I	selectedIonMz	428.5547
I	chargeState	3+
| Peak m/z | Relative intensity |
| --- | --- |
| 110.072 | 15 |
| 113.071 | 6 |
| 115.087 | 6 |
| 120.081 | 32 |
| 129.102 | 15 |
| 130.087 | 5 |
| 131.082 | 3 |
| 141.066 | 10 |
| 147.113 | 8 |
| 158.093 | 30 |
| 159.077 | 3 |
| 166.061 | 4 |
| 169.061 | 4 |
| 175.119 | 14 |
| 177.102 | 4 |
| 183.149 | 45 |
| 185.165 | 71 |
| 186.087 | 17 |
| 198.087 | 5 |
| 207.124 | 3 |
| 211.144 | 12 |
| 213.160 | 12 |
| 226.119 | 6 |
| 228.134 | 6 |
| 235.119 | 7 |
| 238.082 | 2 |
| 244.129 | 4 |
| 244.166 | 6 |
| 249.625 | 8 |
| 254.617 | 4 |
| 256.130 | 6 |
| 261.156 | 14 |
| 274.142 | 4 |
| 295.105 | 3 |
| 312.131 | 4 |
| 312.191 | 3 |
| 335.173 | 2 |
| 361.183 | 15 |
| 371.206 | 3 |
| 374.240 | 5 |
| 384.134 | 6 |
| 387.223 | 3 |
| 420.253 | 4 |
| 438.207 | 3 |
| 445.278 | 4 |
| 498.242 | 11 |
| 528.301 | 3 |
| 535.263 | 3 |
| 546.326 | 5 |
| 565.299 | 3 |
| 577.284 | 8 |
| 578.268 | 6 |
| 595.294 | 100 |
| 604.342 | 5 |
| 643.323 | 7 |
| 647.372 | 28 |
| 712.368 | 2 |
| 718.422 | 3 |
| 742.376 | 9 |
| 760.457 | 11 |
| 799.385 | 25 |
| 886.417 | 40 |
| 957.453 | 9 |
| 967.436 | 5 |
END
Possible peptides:
1. VINASGFPHGER (99%)
Precursor error: +0.3 ppm; Explained intensity: 61%; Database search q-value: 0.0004; From protein: Calcium-binding mitochondrial carrier protein Aralar1 isoform X1 (LOC118268110, A0A9R0D309); Residues the ladder does not order: V1-I2, G6-F7, G10-E11
Peak identities: {"110.072": "H immonium", "120.081": "F immonium", "131.082": "int AS-CO", "141.066": "int AS-H2O", "158.093": "y1-NH3+", "159.077": "int AS", "175.119": "y1+", "185.165": "a2+", "186.087": "int NA", "207.124": "int PH-CO", "213.160": "b2+", "228.134": "int IN", "235.119": "int PH", "249.625": "y4++", "361.183": "y3+", "498.242": "y4+", "577.284": "y5-H2O+", "578.268": "y5-NH3+", "595.294": "y5+", "799.385": "y7+", "886.417": "y8+", "957.453": "y9+"}

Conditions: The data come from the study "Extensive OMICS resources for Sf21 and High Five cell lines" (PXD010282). The study's record names Spodoptera frugiperda and Trichoplusia ni. Recorded for this sample: strain: Sf21; material: cells; extract: tryptic peptides, high pH reversed-phase prefractionated; method: MaxQuant Andromeda peak list, HCD FTMS. Proteins were proteolysed with trypsin. Fragment peaks have been charge-reduced to 1+ wherever their charge could be determined.